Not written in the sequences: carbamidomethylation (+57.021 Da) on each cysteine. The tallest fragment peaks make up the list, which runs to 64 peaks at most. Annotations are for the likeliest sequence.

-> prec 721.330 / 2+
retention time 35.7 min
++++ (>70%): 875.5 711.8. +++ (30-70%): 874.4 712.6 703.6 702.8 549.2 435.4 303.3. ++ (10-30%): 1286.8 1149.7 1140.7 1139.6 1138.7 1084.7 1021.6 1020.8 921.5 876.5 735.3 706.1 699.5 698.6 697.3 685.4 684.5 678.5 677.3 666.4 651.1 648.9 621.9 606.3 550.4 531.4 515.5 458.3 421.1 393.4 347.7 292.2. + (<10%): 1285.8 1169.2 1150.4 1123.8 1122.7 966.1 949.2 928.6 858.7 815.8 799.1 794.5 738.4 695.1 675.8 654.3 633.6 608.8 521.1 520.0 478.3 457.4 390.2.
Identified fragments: y2 at 303.3 | y4 at 515.5 | y6++ at 390.2 | y7 at 875.5 | b10 at 1139.6 | b11 at 1286.8 | y7-NH3 at 858.7 | y10-H2O++ at 633.6 | b5-H2O at 549.2 | b10-NH3 at 1122.7 | y7 isotope at 876.5 | b10 isotope at 1140.7
Top candidate: TGCTFPEK(+6)PDFH
Est. probability: 99%
PTMs: a heavy SILAC label on K8 | Share of listed intensity explained: 25% | Taxon: Mus musculus

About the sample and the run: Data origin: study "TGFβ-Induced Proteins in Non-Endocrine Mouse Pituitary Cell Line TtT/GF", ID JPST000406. The specimen is from Mus musculus. Conditions of this sample: strain: TtT/GF; material: cultured cells; silac mix: vehicle (light) and TGFβ (heavy); fraction: fraction 10. Proteolysis: trypsin. Which instrument? LTQ Orbitrap. Fragment masses are of low resolution, good to about 0.5 m/z.